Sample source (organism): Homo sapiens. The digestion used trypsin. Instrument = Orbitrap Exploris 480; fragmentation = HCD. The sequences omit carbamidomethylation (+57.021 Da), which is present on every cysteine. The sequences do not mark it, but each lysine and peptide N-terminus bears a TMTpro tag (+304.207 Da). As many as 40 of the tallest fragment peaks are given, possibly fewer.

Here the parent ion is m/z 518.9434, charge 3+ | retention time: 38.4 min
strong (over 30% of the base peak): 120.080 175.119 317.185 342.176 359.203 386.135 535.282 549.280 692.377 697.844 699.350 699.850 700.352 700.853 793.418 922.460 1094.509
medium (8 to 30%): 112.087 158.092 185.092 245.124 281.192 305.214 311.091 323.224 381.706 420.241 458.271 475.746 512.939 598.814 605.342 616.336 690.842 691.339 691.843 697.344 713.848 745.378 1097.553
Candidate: RGN(deam)ETSFVPSR (prob. 0.98)
Modified residues: deamidation on N3; Molecular formula: C60[13C]7H108N18[15N]2O22; Precursor error: -2.5 ppm; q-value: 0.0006; Protein match: Myosin-11 (MYH11, P35749); Position in protein: 1930-1940; Species: Homo sapiens; Measured neutral mass: 1553.808 Da
Explained peaks:
ion	m/z
y1	175.12
y3	359.20
y4	458.27
y5	605.34
y6	692.38
y7	793.42
y8	922.46
y10	1094.51
b3^2	317.19
b4^2	381.71
b6^2	475.75
b7	1097.55
b7^2	549.28
b8^2	598.81
y1-NH3	158.09
y2-NH3	245.12
y3-NH3	342.18
b3-NH3	616.34
b4-NH3	745.38
precursor-H2O^3	512.94
internal PS	185.09
immonium R-NH3	112.09
immonium F	120.08
tag ion	305.21